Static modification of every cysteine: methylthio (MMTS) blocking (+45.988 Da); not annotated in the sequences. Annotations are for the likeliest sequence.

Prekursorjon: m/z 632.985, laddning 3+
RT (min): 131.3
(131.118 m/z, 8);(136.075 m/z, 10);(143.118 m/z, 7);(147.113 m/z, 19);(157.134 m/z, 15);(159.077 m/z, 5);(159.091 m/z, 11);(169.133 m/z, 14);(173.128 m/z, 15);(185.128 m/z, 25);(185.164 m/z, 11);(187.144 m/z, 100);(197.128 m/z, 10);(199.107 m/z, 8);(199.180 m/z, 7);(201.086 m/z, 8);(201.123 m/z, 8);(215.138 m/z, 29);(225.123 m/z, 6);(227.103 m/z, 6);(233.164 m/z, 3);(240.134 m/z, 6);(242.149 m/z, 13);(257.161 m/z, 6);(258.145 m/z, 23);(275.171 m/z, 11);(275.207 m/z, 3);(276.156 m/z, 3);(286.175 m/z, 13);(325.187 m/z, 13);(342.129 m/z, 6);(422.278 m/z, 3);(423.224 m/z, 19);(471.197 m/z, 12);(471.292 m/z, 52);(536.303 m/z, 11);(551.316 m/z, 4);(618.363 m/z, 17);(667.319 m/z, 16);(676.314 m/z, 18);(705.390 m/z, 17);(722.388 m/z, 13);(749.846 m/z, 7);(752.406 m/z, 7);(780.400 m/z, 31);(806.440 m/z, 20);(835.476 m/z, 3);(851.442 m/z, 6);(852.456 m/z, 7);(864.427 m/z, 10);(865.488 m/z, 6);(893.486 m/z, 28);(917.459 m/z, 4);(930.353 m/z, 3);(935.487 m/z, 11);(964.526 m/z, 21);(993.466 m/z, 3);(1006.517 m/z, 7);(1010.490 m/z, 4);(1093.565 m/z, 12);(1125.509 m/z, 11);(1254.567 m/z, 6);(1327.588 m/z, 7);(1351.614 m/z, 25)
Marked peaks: 147.113 is y1+ +K, 276.156 is y2+ +E, 423.224 is y3+ +F, 536.303 is y4+ +I, 722.388 is y5+ +W, 835.476 is y6+ +L, 1327.588 is y10+, 242.149 is b2+ +IQ, 258.145 is y2-H2O+, 225.123 is b2-NH3+, 325.187 is b3-H2O+, 159.091 is W immonium
Best hit: IQTVKDDDM[Oxidation]LWIFEK - near certain, 99%
Calculated monoisotopic mass: 1895.9339 Da
Explained intensity: 17%
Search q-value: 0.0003
Species: Saccharomyces cerevisiae

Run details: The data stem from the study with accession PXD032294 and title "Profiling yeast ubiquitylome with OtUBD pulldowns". The origin of the sample is Saccharomyces cerevisiae. Sample conditions: material: whole cell lysate, affinity pulldown eluate; medium: YPD; time: mid-exponential phase. Proteolysis was carried out with trypsin. Instrument of acquisition: Q Exactive.